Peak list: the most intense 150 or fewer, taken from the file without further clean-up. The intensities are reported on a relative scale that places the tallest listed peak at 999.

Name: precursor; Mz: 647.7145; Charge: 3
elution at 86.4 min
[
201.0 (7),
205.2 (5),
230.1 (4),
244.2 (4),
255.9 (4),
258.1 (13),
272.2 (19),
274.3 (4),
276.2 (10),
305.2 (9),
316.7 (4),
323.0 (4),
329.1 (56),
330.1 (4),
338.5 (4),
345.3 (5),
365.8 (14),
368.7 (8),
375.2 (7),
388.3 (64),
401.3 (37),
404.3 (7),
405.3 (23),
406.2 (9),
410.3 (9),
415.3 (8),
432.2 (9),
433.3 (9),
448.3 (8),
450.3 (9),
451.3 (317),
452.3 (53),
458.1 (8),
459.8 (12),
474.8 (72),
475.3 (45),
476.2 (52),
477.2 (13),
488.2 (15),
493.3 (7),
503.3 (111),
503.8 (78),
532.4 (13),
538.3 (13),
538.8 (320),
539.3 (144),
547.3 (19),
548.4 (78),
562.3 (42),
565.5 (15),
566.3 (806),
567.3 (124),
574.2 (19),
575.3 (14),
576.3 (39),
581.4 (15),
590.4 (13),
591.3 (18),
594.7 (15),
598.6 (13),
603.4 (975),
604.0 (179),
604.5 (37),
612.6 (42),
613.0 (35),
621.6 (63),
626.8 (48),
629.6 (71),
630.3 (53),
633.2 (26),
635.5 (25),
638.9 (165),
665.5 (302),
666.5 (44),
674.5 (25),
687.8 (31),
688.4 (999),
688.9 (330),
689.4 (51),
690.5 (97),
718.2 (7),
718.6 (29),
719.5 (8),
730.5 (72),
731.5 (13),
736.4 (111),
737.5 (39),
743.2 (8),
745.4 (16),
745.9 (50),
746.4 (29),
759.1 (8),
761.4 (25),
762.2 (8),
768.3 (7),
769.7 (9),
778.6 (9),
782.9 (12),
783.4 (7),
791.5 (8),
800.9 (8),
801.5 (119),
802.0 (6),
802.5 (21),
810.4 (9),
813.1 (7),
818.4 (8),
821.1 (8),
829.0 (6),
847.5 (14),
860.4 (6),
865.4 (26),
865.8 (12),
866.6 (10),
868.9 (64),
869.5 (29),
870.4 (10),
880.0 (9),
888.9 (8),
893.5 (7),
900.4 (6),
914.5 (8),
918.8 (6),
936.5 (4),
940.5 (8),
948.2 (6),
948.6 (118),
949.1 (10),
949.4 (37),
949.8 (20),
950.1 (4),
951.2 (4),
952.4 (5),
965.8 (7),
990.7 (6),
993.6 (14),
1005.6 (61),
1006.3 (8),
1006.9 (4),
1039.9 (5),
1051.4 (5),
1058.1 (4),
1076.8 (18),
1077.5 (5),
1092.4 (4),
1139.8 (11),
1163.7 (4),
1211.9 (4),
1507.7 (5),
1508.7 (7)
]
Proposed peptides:
1. (tmtpro)-GGLVVAFGAEAVDK(tmtpro)	99%
Mods: a TMTpro tag on the N-terminus and a TMTpro tag on K14
Error: -0.6 ppm
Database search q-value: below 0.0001
Protein: Probable cytosol aminopeptidase (pepA, A0A291Q6F0)
Location: 31-44
Neutral mass: 1940.122 Da
Fragment matches:
y(1) 451.3
y(1) 13C 452.3
b(7)(2+) 474.8
b(8)(2+) 503.3
b(9)(2+) 538.8
y(2)-H2O 548.4
y(2) 566.3
y(2) 13C 567.3
b(10)(2+) 603.4
b(11)(2+) 638.9
y(3) 665.5
y(3) 13C 666.5
b(12)(2+) 688.4
b(5) 730.5
b(5) 13C 731.5
y(4) 736.4
y(4) 13C 737.5
b(13)(2+) 745.9
b(6) 801.5
y(5) 865.4
b(7) 948.6
b(8) 1005.6

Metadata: Sampled organism(s): Streptomyces formicae. Conditions of this sample: material: whole-cell biomass; medium: SFM agar; time: 5 days growth. Enzyme: trypsin. For these measurements the instrument was Orbitrap Eclipse and fragmentation was done by CID. Expect fragment mass errors of up to 0.5 m/z.